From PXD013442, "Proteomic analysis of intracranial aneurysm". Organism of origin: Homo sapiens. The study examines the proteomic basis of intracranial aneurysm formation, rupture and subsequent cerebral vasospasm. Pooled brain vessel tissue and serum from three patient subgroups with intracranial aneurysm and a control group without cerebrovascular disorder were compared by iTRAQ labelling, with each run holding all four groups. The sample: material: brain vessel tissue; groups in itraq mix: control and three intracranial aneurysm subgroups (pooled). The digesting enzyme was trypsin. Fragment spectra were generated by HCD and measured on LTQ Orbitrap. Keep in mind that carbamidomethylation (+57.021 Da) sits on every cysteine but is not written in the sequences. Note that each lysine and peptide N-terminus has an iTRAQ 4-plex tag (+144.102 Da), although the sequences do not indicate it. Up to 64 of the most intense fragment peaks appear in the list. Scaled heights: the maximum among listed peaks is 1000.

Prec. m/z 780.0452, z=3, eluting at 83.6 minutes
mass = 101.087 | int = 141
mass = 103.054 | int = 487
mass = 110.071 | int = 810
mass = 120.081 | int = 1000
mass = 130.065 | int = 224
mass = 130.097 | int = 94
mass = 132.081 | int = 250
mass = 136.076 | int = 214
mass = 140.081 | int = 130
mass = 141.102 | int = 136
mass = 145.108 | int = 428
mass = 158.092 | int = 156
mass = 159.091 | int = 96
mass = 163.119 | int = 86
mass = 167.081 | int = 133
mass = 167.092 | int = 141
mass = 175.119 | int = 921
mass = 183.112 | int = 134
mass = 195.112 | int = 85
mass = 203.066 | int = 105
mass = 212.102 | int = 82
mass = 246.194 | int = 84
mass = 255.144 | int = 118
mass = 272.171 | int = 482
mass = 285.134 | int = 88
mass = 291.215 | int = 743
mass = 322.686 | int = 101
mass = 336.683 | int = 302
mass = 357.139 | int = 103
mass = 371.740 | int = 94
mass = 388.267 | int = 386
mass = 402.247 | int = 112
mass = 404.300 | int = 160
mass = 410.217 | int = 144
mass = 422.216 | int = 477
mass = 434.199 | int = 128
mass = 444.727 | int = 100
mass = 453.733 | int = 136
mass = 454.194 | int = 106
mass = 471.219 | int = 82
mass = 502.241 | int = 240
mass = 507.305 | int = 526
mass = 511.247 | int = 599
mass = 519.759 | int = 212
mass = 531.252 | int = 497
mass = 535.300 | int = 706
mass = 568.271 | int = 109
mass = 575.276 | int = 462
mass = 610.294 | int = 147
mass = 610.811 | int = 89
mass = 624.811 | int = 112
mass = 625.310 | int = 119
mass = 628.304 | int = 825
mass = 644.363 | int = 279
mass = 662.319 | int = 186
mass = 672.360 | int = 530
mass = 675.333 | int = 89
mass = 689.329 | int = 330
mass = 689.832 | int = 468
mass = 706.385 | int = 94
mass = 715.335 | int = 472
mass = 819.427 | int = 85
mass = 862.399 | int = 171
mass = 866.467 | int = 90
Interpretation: YGGLHFSDQVEVFSPPGSDR
Est. probability: 99%
Alternatives: n/a
PTMs: only the fixed ones; Explained intensity: 69%; Protein: Collagen alpha-2(VI) chain (COL6A2, P12110); Protein positions: 96-115; Taxon: Homo sapiens; Measured neutral mass: 2337.114 Da; Order not shown by the fragments: Y1-G3, G17-D19
What each peak is:
mass = 101.087 | int = 141 | id = n/a
mass = 103.054 | int = 487 | id = n/a
mass = 110.071 | int = 810 | id = imm(H)
mass = 120.081 | int = 1000 | id = imm(F)
mass = 130.065 | int = 224 | id = n/a
mass = 130.097 | int = 94 | id = n/a
mass = 132.081 | int = 250 | id = n/a
mass = 136.076 | int = 214 | id = imm(Y)
mass = 140.081 | int = 130 | id = n/a
mass = 141.102 | int = 136 | id = n/a
mass = 145.108 | int = 428 | id = cleaved tag
mass = 158.092 | int = 156 | id = y1-NH3
mass = 159.091 | int = 96 | id = n/a
mass = 163.119 | int = 86 | id = n/a
mass = 167.081 | int = 133 | id = n/a
mass = 167.092 | int = 141 | id = n/a
mass = 175.119 | int = 921 | id = y1
mass = 183.112 | int = 134 | id = n/a
mass = 195.112 | int = 85 | id = internal PP
mass = 203.066 | int = 105 | id = internal SD
mass = 212.102 | int = 82 | id = n/a
mass = 246.194 | int = 84 | id = n/a
mass = 255.144 | int = 118 | id = n/a
mass = 272.171 | int = 482 | id = n/a
mass = 285.134 | int = 88 | id = internal HF
mass = 291.215 | int = 743 | id = n/a
mass = 322.686 | int = 101 | id = n/a
mass = 336.683 | int = 302 | id = b5++
mass = 357.139 | int = 103 | id = internal PGSD
mass = 371.740 | int = 94 | id = n/a
mass = 388.267 | int = 386 | id = n/a
mass = 402.247 | int = 112 | id = n/a
mass = 404.300 | int = 160 | id = n/a
mass = 410.217 | int = 144 | id = b6++
mass = 422.216 | int = 477 | id = b3
mass = 434.199 | int = 128 | id = y4
mass = 444.727 | int = 100 | id = b7-H2O++
mass = 453.733 | int = 136 | id = b7++
mass = 454.194 | int = 106 | id = internal PPGSD
mass = 471.219 | int = 82 | id = n/a
mass = 502.241 | int = 240 | id = b8-H2O++
mass = 507.305 | int = 526 | id = a4
mass = 511.247 | int = 599 | id = b8++
mass = 519.759 | int = 212 | id = n/a
mass = 531.252 | int = 497 | id = y5
mass = 535.300 | int = 706 | id = b4
mass = 568.271 | int = 109 | id = n/a
mass = 575.276 | int = 462 | id = b9++
mass = 610.294 | int = 147 | id = y6-H2O
mass = 610.811 | int = 89 | id = n/a
mass = 624.811 | int = 112 | id = b10++
mass = 625.310 | int = 119 | id = b10++ isotope
mass = 628.304 | int = 825 | id = y6
mass = 644.363 | int = 279 | id = a5
mass = 662.319 | int = 186 | id = n/a
mass = 672.360 | int = 530 | id = b5
mass = 675.333 | int = 89 | id = n/a
mass = 689.329 | int = 330 | id = b11++
mass = 689.832 | int = 468 | id = b11++ isotope
mass = 706.385 | int = 94 | id = n/a
mass = 715.335 | int = 472 | id = y7
mass = 819.427 | int = 85 | id = b6
mass = 862.399 | int = 171 | id = y8
mass = 866.467 | int = 90 | id = n/a